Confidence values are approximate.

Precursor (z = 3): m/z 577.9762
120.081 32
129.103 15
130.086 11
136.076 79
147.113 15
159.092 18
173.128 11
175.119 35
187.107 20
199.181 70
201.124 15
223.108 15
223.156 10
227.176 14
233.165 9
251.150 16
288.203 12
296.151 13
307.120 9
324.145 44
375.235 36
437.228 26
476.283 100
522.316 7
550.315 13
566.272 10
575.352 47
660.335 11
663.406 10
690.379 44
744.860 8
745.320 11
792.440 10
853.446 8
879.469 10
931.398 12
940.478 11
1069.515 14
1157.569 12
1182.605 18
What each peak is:
* 175.119 = y1 +R
* 288.203 = y2 +I
* 375.235 = y3 +S
* 476.283 = y4 +T
* 575.352 = y5 +V
* 690.379 = y6 +D
* 853.446 = y7 +Y
* 940.478 = y8 +S
* 1069.515 = y9 +E
* 1182.605 = y10 +L
* 660.335 = y11²⁺ +H
* 227.176 = b2 +LI
* 550.315 = b4 +WH
* 663.406 = b5 +L
* 792.440 = b6 +E
* 879.469 = b7 +S
* 1157.569 = b9 +YD
* 744.860 = y12-NH3²⁺
* 199.181 = a2
* 522.316 = a4
* 173.128 = internal VT-CO
* 201.124 = internal VT
* 223.156 = internal HL-CO
* 251.150 = internal HL
* 296.151 = internal WH-CO
* 324.145 = internal WH
* 437.228 = internal IWH
* 566.272 = internal WHLE
* 136.076 = imm. Y
* 159.092 = imm. W
Possible sequences:
#1 LIWHLESYDVTSIR (prob. 0.99)
Mods: none
Formula: C80H122N20O23
Theoretical neutral mass: 1730.8992 Da
Protein match: Asparagine synthetase [glutamine-hydrolyzing] (asns-2, Q21463)
Residues: 305-318
Organism: Caenorhabditis elegans
Observed mass: 1730.907 Da

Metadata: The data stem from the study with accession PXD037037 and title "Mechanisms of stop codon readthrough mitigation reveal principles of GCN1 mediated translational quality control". The study covers Caenorhabditis elegans and Homo sapiens. Digest: trypsin. Tandem mass spectra were obtained on Q Exactive HF by means of HCD fragmentation.